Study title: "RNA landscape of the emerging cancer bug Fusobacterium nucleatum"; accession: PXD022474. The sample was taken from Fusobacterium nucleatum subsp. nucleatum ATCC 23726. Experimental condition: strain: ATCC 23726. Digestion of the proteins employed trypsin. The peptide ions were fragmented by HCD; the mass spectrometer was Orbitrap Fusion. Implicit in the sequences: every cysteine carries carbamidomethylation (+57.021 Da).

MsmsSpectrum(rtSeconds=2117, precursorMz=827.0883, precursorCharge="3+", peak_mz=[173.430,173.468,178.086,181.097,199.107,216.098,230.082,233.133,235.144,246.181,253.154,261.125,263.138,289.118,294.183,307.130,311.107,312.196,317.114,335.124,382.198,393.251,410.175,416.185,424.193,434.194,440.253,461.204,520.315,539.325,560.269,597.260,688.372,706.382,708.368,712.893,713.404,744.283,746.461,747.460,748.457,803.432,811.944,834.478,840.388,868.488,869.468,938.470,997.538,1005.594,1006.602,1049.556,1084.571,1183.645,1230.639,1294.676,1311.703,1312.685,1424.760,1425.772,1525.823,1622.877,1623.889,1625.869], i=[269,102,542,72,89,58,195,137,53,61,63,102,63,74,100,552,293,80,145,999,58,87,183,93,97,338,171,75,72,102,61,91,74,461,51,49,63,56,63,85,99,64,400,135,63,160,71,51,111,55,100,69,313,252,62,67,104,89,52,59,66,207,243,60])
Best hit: [Acetyl]-YEVYM[Oxidation]LPTLQVSYKPTDFVK (prob. 0.85)
Modifications: acetylation on the N-terminus and oxidation on M5; Chemical formula: C117H175N23O34S; Error: +1.5 ppm; Backbone bonds with an ion: 15 of 19; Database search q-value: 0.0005; Protein's organism: Fusobacterium nucleatum
Identified fragments: 246.181 -> y2, 393.251 -> y3, 706.382 -> y6, 834.478 -> y7, 997.538 -> y8, 1084.571 -> y9, 1183.645 -> y10, 1311.703 -> y11, 1424.760 -> y12, 712.893 -> y12++, 1525.823 -> y13, 1622.877 -> y14, 811.944 -> y14++, 868.488 -> y15++, 335.124 -> b2, 434.194 -> b3, 597.260 -> b4, 744.283 -> b5, 688.372 -> y6-H2O, 1294.676 -> y11-NH3, 803.432 -> y14-NH3++, 317.114 -> b2-H2O, 416.185 -> b3-H2O, 178.086 -> a1, 307.130 -> a2, 181.097 -> int(PT-H2O), 199.107 -> int(PT), 235.144 -> int(VY-CO), 263.138 -> int(VY), 311.107 -> int(YM[Oxidation]), 410.175 -> int(VYM[Oxidation]), 424.193 -> int(YM[Oxidation]L), 440.253 -> int(PTLQ), 461.204 -> int(PTDF), 1425.772 -> y12 isotope, 1623.889 -> y14 isotope